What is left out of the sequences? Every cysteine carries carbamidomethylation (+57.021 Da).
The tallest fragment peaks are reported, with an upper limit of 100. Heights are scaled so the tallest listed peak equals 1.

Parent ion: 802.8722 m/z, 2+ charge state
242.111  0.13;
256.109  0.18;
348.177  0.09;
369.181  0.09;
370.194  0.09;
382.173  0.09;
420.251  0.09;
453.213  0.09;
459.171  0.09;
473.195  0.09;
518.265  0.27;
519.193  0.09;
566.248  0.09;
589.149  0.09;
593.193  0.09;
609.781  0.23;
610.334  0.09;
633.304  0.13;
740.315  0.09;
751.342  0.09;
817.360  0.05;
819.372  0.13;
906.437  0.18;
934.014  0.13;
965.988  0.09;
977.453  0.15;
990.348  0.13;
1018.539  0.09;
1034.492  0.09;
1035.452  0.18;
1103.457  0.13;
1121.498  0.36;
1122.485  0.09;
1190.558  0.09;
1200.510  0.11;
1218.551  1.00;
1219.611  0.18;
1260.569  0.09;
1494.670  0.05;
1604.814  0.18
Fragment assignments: {"242.111": "internal PSG", "256.109": "b2-H2O", "518.265": "y5", "609.781": "y12^2", "633.304": "y6", "819.372": "y7", "977.453": "y9", "1121.498": "y11", "1218.551": "y12"}
Suggested sequence: WSLPSGASWDNSAAR, 90%
Theoretical neutral mass: 1603.7379 Da; Matched intensity: 45%; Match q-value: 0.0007; Source protein: Peroxisomal bifunctional enzyme (ehhadh, A0A8C7TCV4); Position in protein: 280-294; Organism: Oncorhynchus mykiss; Order not fixed by the main ion series: W1-L3, S5-G6, A7-S8, N11-R15

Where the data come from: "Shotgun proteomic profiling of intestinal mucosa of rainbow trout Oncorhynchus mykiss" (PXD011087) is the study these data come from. The sample comes from Oncorhynchus mykiss. Rainbow trout were bath-exposed to Yersinia ruckeri biotype 1 (CSF007-82) or biotype 2 (A7959-11), or mock-exposed to sterile broth, and the posterior intestinal mucosa was sampled to profile proteome changes. Pools of three fish form three biological replicates per group; these runs are the information-dependent acquisition runs at 3 days post exposure. Sample details: material: posterior intestinal mucosa; treatment: mock exposure (sterile tryptic soya broth); time: 3 days post exposure; extract: FASP tryptic digest. Peptides were produced with trypsin as the protease. Which instrument? TripleTOF 5600.